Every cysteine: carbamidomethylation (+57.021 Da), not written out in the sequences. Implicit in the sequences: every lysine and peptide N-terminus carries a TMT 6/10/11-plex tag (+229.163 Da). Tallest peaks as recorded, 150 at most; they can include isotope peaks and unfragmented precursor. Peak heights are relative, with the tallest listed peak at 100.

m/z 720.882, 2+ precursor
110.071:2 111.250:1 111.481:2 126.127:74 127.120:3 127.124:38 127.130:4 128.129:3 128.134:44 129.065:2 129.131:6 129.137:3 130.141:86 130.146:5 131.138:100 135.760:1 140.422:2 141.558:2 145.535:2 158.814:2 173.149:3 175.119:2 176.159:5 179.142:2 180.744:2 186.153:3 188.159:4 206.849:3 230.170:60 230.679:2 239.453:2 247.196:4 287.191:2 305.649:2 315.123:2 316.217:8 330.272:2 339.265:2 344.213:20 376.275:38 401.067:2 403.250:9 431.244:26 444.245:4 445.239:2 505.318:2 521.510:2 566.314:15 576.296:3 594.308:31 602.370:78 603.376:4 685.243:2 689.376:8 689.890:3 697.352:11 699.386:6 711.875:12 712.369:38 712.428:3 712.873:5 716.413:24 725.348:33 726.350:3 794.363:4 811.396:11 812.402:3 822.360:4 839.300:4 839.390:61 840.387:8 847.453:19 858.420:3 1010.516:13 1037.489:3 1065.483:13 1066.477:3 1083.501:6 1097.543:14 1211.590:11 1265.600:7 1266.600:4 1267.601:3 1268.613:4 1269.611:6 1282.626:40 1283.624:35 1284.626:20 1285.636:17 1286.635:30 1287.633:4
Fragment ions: 131.14 (reporter ion), 130.14 (reporter ion), 602.37 (y3), 126.13 (reporter ion), 839.39 (b5), 230.17 (whole tag), 128.13 (reporter ion), 712.37 (p-NH3++), 376.28 (y1), 127.12 (reporter ion), 725.35 (b4), 594.31 (b3), 431.24 (b2), 716.41 (y4), 344.21 (b1), 847.45 (y5), 566.31 (a3), 1097.54 (y7), 1065.48 (b7), 1010.52 (y6), 711.88 (p-H2O++), 697.35 (a4), 811.40 (a5), 403.25 (a2), 840.39 (b5 13C), 316.22 (a1), 699.39 (y4-NH3), 129.13 (reporter ion), 712.87 (p-NH3++ 13C), 130.15 (reporter ion), 603.38 (y3 13C), 127.13 (reporter ion), 822.36 (b5-NH3), 576.30 (b3-H2O), 128.13 (reporter ion), 726.35 (b4 13C), 1066.48 (b7 13C), 1037.49 (a7), 812.40 (a5 13C), 129.14 (reporter ion), 127.12 (reporter ion), 505.32 (y2)
Peptide call: NSYMNPEK (firm, 99%)
Modified residues: only the fixed ones
Theoretical neutral mass: 1439.7484 Da
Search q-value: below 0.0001
Source protein: Neprilysin (MME, A0ABI7WS94)
Species: Felis catus
Residues whose order the peaks leave open: none

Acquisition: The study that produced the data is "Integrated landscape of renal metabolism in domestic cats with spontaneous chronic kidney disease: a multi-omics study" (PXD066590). Source species: Felis catus. Recorded for this sample: material: kidney cortex. Proteins were proteolysed with trypsin. Instrument of acquisition: Orbitrap Fusion Lumos.